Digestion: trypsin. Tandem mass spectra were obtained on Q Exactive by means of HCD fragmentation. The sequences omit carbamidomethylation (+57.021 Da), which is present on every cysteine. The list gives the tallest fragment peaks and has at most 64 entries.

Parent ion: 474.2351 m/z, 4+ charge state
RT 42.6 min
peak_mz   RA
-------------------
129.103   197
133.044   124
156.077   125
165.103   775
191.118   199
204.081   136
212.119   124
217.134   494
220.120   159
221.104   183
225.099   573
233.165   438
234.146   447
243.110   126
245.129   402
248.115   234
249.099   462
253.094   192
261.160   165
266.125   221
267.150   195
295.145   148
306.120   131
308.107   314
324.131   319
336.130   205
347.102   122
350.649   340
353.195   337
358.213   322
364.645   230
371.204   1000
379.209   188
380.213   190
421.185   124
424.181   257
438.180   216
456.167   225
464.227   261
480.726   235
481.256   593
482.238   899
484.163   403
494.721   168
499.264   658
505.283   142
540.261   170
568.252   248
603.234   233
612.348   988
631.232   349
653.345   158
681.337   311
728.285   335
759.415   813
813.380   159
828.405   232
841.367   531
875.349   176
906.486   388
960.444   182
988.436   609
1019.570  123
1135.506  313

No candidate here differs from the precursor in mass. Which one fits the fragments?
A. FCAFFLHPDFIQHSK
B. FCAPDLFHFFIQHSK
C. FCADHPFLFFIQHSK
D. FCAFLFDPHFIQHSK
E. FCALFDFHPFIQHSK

It's C: FCADHPFLFFIQHSK.

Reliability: very strong
Fragment annotation: y1-H2O = 129.103; imm C(cam) = 133.044; int. PF-CO = 217.134; int. HS = 225.099; int. FL-CO = 233.165; y2 = 234.146; int. PF = 245.129; int. DH = 253.094; int. FL = 261.160; int. QH = 266.125; int. FF-CO = 267.150; int. FF = 295.145; b2 = 308.107; int. ADH = 324.131; int. CAD = 347.102; y3-H2O = 353.195; int. PFL = 358.213; b6++ = 364.645; y3 = 371.204; int. IQH = 379.209; y6++ = 380.213; int. ADHP = 421.185; b7++ = 438.180; y4-H2O = 481.256; y4-NH3 = 482.238; int. CADH = 484.163; b8++ = 494.721; y4 = 499.264; int. PFLF = 505.283; b9++ = 568.252; a5 = 603.234; y5 = 612.348; b5 = 631.232; b6 = 728.285; y6 = 759.415; b7 = 875.349; y7 = 906.486; a8 = 960.444; b8 = 988.436; y8 = 1019.570; b9 = 1135.506